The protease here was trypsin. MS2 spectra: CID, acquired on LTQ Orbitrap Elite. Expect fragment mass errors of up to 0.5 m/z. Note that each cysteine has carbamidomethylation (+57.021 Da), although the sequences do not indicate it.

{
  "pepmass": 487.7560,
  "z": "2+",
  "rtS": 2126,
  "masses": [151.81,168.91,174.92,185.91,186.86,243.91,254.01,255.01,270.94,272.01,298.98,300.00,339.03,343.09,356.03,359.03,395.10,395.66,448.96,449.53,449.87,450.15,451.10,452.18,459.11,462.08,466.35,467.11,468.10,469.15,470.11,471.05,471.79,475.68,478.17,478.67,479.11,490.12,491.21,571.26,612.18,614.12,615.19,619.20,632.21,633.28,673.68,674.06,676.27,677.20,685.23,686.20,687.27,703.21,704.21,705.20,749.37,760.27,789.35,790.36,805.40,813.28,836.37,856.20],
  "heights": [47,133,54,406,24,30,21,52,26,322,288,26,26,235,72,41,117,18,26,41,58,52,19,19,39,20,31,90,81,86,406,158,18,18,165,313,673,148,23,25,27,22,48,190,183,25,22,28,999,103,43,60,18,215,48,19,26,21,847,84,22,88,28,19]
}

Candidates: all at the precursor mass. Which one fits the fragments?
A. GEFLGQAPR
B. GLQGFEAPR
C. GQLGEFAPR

Final answer: C, GQLGEFAPR. Matched b and y fragment ions: 9 for A, 12 for B and 15 for C.

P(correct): 99%
Explained peaks: 168.91: b2-NH3, 174.92: y1, 185.91: b2, 254.01: y2-H2O, 255.01: y2-NH3, 272.01: y2, 298.98: b3, 339.03: b4-NH3, 343.09: y3, 356.03: b4, 395.10: y7^2, 459.11: y8^2, 467.11: b5-H2O, 479.11: precursor-H2O^2, 490.12: y4, 491.21: y4+i, 614.12: b6-H2O, 615.19: b6-NH3, 619.20: y5, 632.21: b6, 633.28: b6+i, 676.27: y6, 677.20: y6+i, 685.23: b7-H2O, 686.20: b7-NH3, 687.27: b7-NH3+i, 703.21: b7, 704.21: b7+i, 789.35: y7, 790.36: y7+i